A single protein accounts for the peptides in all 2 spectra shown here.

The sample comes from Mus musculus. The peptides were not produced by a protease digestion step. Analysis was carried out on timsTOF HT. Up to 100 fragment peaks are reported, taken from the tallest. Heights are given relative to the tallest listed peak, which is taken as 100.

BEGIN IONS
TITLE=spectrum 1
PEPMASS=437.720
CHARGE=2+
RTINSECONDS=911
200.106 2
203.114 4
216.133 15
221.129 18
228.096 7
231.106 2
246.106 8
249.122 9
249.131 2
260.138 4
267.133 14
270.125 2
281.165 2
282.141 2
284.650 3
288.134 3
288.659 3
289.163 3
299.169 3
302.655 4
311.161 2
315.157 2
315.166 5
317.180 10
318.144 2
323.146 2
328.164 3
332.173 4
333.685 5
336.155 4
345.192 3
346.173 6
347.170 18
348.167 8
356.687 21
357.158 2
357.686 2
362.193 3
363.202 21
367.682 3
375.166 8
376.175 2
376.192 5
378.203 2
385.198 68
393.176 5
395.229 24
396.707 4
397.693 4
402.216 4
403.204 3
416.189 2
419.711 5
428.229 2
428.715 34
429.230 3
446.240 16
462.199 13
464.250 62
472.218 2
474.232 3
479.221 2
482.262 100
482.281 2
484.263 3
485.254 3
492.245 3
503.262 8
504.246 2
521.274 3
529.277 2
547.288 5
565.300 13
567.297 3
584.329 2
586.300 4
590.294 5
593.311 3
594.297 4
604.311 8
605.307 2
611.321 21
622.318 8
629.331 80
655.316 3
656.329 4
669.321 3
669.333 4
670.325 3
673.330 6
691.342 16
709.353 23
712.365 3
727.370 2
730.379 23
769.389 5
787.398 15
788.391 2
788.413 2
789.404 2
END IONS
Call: SGTFSKTF - confident, 99%
What each peak is: 216.133: int SK, 228.096: b3-H2O, 246.106: b3, 249.122: y2-H2O, 267.133: y2, 299.169: int SKT-H2O, 315.166: y5^2, 317.180: int SKT, 318.144: int TFS-H2O, 336.155: int TFS, 345.192: int FSK-H2O, 346.173: b7-H2O^2, 356.687: y6-H2O^2, 363.202: int FSK, 375.166: b4-H2O, 378.203: y3-NH3, 385.198: y7-H2O^2, 393.176: b4, 395.229: y3, 428.715: parent-H2O^2, 462.199: b5-H2O, 464.250: y4-H2O, 482.262: y4, 590.294: b6-H2O, 611.321: y5-H2O, 629.331: y5, 691.342: b7-H2O, 709.353: b7, 712.365: y6-H2O, 730.379: y6, 769.389: y7-H2O, 787.398: y7

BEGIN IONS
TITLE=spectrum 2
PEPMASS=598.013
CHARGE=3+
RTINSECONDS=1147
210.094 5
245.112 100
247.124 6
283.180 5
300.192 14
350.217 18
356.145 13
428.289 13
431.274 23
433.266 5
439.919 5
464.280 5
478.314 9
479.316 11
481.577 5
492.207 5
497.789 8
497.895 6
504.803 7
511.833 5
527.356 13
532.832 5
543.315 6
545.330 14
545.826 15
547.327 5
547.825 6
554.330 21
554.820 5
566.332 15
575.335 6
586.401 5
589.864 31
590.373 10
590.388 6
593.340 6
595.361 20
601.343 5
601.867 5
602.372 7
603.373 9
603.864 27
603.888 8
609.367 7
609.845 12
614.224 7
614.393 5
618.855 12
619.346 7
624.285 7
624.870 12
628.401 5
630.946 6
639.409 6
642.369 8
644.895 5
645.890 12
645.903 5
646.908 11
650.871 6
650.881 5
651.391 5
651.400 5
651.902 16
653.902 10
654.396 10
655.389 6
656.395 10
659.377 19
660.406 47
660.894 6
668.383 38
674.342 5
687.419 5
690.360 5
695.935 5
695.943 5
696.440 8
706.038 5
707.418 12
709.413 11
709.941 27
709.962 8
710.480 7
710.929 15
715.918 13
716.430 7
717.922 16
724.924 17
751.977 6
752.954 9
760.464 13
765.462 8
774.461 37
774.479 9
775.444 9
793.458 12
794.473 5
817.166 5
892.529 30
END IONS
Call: LVHKDTVVKSVIVEPE - confident, 99%
What each peak is: 245.112: y2, 300.192: int TVV, 350.217: b3, 356.145: y3-H2O, 428.289: int TVVK, 478.314: b4, 545.330: b10-H2O^2, 554.330: b10^2, 575.335: b5-H2O, 593.340: b5, 603.864: b11^2, 651.400: b12-H2O^2, 660.406: b12^2, 709.941: b13^2, 765.462: b14-H2O^2, 774.461: b14^2, 775.444: b7-H2O, 793.458: b7, 892.529: b8

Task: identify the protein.
Pregnancy zone protein (Pzp, Q61838).

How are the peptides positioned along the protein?
LVHKDTVVKSVIVEPE (905-920), SGTFSKTF (1301-1308).

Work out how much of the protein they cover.
24 of 1495 amino acid residues (2%).